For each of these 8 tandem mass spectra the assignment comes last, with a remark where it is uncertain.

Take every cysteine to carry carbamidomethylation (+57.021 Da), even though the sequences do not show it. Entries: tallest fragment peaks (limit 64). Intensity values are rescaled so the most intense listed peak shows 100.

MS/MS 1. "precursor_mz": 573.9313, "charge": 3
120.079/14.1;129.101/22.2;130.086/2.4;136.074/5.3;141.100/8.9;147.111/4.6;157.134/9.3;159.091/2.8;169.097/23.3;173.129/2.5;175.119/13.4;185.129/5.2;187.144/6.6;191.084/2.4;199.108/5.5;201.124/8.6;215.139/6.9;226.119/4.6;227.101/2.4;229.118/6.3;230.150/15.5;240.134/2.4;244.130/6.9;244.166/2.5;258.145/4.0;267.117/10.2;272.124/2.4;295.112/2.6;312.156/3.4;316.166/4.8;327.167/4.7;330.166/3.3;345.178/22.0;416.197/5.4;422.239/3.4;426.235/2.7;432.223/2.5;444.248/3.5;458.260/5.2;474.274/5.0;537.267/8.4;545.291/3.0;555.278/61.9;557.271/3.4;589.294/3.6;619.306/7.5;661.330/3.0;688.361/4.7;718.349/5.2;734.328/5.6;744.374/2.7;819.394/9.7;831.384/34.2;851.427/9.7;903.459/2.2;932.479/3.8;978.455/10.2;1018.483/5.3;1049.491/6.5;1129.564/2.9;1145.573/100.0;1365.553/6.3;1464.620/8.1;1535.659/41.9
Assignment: no peptide assigned
Measured neutral mass: 1718.772 Da

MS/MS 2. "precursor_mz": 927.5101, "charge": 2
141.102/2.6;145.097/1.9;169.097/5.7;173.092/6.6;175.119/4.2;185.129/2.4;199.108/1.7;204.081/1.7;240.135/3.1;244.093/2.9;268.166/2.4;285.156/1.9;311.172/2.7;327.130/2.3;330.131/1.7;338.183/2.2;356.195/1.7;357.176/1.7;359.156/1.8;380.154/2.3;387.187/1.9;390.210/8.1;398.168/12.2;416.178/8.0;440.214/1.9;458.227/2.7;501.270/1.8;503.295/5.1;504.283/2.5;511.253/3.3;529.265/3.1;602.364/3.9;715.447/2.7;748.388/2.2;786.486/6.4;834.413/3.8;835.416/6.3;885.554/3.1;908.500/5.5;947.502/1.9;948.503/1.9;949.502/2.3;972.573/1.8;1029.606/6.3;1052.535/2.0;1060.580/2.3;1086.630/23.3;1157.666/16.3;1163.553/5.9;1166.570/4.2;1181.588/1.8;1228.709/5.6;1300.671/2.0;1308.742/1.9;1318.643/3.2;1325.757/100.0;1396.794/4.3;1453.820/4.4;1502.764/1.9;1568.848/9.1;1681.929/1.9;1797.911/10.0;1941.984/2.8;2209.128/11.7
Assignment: TAINGAPAAGGSVALVIGGTR at M+1 [90%]
Modified residues: none | Calculated mass: 1852.0167 Da | Cleavages seen: 15 of 20 | Measured neutral mass: 1853.006 Da (M+1 peak)
Peak identities:
m/z 141.102: AP-CO internal
m/z 145.097: a2
m/z 169.097: AP internal
m/z 173.092: b2
m/z 175.119: y1
m/z 185.129: AI internal
m/z 240.135: APA internal
m/z 268.166: b3-H2O
m/z 285.156: ING internal
m/z 311.172: APAA internal
m/z 356.195: AING internal
m/z 390.210: y4
m/z 440.214: b5-NH3
m/z 503.295: y5
m/z 511.253: b6-NH3
m/z 602.364: y6
m/z 715.447: y7
m/z 786.486: y8
m/z 885.554: y9
m/z 1029.606: y11
m/z 1086.630: y12
m/z 1157.666: y13
m/z 1228.709: y14
m/z 1325.757: y15
m/z 1396.794: y16
m/z 1453.820: y17

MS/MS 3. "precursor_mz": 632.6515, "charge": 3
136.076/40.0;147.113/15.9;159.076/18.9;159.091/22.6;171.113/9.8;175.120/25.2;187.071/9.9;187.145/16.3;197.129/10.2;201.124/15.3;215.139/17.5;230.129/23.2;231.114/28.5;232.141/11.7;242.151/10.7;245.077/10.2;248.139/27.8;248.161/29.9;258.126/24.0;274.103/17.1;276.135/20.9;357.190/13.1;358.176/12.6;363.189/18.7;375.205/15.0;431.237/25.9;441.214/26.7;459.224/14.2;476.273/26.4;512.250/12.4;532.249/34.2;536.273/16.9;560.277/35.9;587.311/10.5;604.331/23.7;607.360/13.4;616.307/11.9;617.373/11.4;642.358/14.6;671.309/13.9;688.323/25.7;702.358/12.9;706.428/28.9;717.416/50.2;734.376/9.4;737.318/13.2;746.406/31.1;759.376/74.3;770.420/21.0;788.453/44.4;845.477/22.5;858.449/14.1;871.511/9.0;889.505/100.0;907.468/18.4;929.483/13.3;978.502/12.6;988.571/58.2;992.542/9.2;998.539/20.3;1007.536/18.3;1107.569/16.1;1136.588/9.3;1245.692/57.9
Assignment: no confident match
Measured neutral mass: 1894.933 Da

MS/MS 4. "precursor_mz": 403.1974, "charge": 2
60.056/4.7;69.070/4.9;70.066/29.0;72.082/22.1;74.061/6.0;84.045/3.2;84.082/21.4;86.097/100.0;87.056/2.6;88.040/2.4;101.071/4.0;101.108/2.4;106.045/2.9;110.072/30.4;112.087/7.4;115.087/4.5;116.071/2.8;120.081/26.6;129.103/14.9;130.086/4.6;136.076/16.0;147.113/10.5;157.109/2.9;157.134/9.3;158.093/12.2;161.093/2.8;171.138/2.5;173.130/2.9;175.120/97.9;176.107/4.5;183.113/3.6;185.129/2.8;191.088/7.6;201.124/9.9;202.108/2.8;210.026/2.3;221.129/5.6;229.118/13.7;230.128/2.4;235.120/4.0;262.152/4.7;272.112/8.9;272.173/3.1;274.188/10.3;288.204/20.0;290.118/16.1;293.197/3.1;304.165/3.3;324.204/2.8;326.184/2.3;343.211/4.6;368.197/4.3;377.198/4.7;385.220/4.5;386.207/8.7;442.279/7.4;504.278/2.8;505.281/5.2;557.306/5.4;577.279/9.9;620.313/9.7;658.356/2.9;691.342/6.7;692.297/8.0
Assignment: no reliable match
Measured neutral mass: 804.380 Da

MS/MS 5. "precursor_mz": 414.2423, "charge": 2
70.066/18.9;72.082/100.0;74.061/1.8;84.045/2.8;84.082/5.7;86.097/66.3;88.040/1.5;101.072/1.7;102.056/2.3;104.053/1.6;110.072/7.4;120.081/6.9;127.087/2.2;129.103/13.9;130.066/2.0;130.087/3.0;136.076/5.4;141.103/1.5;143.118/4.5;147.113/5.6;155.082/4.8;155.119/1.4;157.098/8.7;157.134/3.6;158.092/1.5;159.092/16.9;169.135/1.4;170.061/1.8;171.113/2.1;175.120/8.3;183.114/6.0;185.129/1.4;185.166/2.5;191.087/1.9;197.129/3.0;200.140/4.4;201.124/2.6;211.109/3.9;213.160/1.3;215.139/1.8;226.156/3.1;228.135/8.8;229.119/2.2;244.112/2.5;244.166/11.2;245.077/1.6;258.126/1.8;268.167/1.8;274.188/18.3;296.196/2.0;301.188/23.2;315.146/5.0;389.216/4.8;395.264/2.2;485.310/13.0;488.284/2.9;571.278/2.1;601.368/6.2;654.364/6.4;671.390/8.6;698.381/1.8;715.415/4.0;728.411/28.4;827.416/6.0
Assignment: VGWAIGPK [90%]
Modified residues: none | Calculated mass: 826.4701 Da | Cleavages seen: 6 of 7 | Measured neutral mass: 826.470 Da
Peak identities:
m/z 70.066: P immonium
m/z 72.082: V immonium
m/z 84.082: K-NH3 immonium
m/z 86.097: L/I immonium
m/z 127.087: GP-CO internal
m/z 129.103: a2
m/z 130.087: y1-NH3
m/z 143.118: IG-CO internal
m/z 147.113: y1
m/z 155.082: GP internal
m/z 157.098: b2
m/z 157.134: AI-CO internal
m/z 159.092: W immonium
m/z 171.113: IG internal
m/z 185.129: AI internal
m/z 226.156: y2-H2O
m/z 244.166: y2
m/z 258.126: WA internal
m/z 268.167: IGP internal
m/z 301.188: y3
m/z 315.146: GWA internal
m/z 485.310: y5
m/z 654.364: y6-NH3
m/z 671.390: y6
m/z 728.411: y7

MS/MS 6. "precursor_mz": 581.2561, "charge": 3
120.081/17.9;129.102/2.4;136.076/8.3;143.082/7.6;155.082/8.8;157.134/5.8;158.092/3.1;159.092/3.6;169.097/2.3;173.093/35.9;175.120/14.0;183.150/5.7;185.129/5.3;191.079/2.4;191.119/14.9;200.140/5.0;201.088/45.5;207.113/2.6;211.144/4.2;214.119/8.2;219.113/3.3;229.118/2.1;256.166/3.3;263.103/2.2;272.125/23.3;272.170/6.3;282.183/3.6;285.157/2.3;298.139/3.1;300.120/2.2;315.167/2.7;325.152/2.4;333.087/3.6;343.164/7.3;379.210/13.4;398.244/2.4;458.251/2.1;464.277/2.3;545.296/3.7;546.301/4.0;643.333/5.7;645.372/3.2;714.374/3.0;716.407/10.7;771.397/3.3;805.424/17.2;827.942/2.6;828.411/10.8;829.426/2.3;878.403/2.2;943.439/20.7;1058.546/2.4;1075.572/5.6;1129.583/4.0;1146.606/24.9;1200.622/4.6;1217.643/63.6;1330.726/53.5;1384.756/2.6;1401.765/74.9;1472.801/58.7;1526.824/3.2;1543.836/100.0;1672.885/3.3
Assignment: none found
Measured neutral mass: 1740.746 Da

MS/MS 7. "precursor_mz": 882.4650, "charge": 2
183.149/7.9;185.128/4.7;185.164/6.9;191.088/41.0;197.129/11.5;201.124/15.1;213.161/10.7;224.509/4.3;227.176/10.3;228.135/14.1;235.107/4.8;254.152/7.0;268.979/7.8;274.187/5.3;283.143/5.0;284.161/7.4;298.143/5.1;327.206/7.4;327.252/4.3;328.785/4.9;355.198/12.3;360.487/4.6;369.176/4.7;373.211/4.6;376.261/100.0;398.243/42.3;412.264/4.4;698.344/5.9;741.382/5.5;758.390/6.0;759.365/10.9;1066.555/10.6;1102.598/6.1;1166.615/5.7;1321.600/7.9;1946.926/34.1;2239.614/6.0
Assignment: no reliable match
Measured neutral mass: 1762.915 Da

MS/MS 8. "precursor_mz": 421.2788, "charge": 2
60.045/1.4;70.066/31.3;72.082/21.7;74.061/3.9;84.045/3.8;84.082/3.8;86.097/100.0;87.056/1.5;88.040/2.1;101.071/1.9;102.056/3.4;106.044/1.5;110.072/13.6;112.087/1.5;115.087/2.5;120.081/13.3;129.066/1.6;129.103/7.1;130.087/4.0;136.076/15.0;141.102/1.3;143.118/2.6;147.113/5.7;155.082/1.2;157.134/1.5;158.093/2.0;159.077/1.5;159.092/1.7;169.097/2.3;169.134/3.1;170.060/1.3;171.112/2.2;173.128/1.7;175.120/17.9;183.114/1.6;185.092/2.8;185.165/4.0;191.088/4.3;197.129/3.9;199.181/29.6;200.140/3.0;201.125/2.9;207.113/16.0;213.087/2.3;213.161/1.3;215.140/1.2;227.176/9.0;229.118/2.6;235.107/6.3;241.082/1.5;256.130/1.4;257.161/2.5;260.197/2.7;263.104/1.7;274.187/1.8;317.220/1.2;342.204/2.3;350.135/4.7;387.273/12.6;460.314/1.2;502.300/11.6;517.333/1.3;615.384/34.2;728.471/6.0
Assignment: LLLDLVR [95%]
Modified residues: none | Calculated mass: 840.5433 Da | Cleavages seen: 6 of 6 | Measured neutral mass: 840.543 Da
Peak identities:
m/z 72.082: V immonium
m/z 86.097: L/I immonium
m/z 88.040: D immonium
m/z 112.087: R-NH3 immonium
m/z 158.093: y1-NH3
m/z 175.120: y1
m/z 185.165: LV-CO internal
m/z 199.181: a2
m/z 201.125: LD-CO internal
m/z 213.161: LV internal
m/z 227.176: b2
m/z 229.118: LD internal
m/z 257.161: y2-NH3
m/z 274.187: y2
m/z 342.204: LLD internal
m/z 387.273: y3
m/z 502.300: y4
m/z 615.384: y5
m/z 728.471: y6

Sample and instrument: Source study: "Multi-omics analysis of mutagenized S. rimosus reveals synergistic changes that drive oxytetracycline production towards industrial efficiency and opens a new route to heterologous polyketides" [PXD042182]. The sample was prepared from Streptomyces rimosus subsp. rimosus. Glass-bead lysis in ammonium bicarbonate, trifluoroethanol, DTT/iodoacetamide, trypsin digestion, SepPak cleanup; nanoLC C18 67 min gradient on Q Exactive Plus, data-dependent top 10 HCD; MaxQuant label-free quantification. Protease for the digest: trypsin. Multiply charged fragments may be listed at their singly charged m/z, since the data were charge-deconvoluted.